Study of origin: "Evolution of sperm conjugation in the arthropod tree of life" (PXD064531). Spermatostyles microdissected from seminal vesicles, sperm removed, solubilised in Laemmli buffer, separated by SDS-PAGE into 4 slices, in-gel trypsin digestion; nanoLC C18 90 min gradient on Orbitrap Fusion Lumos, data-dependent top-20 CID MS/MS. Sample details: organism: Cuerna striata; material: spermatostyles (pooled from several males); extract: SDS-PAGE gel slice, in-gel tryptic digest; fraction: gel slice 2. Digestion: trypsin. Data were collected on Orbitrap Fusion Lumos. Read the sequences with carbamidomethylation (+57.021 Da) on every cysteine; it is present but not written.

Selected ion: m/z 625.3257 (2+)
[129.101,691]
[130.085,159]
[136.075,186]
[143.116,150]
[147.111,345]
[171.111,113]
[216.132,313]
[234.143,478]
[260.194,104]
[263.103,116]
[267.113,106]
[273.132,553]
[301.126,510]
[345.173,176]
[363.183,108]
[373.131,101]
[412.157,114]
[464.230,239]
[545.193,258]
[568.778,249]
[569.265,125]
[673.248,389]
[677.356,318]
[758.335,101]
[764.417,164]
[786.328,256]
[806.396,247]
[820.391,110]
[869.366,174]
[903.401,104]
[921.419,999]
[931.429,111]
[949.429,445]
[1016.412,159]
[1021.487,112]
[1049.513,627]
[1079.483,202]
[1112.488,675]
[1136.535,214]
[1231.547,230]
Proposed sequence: LSKDEGAMGTLK - confident
Mass error: -1.2 ppm; Matched intensity: 35%; Backbone bonds with an ion: 7 of 11; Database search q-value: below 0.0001; Source protein: Fibrous sheath-interacting protein 2 (g.27574, A0A1B6EJS3)
Peak assignments:
[129.101,691] y1-H2O+
[130.085,159] y1-NH3+
[136.075,186] ?
[143.116,150] ?
[147.111,345] y1+
[171.111,113] ?
[216.132,313] ?
[234.143,478] ?
[260.194,104] y2+
[263.103,116] ?
[267.113,106] ?
[273.132,553] ?
[301.126,510] ?
[345.173,176] ?
[363.183,108] ?
[373.131,101] DEGA internal
[412.157,114] ?
[464.230,239] ?
[545.193,258] ?
[568.778,249] y11++
[569.265,125] ?
[673.248,389] ?
[677.356,318] y7+
[758.335,101] ?
[764.417,164] ?
[786.328,256] ?
[806.396,247] y8+
[820.391,110] ?
[869.366,174] ?
[903.401,104] ?
[921.419,999] y9+
[931.429,111] ?
[949.429,445] ?
[1016.412,159] ?
[1021.487,112] ?
[1049.513,627] y10+
[1079.483,202] ?
[1112.488,675] ?
[1136.535,214] ?
[1231.547,230] ?
Probably co-isolated: HYEDQLTESK [z=2] - 234.143 -> y2+ | 301.126 -> b2+ | 363.183 -> y3+ | 464.230 -> y4+ | 545.193 -> b4+ | 673.248 -> b5+ | 786.328 -> b6+ | 820.391 -> y7+ | 949.429 -> y8+